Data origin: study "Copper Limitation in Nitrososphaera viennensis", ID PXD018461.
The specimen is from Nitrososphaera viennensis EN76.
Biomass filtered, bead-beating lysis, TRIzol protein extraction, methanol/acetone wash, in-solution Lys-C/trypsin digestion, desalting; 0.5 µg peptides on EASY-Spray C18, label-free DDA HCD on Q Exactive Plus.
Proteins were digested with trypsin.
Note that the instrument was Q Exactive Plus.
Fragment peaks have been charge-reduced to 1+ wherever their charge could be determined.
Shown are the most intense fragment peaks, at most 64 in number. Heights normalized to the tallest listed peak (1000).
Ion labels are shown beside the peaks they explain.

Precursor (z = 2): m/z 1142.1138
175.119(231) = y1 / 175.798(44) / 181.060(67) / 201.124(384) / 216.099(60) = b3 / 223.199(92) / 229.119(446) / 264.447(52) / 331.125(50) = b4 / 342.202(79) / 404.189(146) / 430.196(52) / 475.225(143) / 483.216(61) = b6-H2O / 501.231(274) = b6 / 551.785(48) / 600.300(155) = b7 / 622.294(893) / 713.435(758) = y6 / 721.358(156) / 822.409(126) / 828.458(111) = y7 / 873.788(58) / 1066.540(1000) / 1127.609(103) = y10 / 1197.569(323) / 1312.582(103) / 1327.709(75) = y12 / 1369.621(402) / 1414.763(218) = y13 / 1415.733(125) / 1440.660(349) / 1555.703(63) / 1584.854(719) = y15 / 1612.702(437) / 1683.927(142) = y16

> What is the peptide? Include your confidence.
AGSDAVVVGISTVLADDPQLTVR, 98%

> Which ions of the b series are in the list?
b3, b4, b6 and b7.

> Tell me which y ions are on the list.
y1, y6, y7, y10, y12, y13, y15 and y16.

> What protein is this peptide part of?
2,5-diamino-6-(ribosylamino)-4(3H)-pyrimidinone 5'-phosphate reductase (ribD, A0A060HTN5), residues 38 to 60.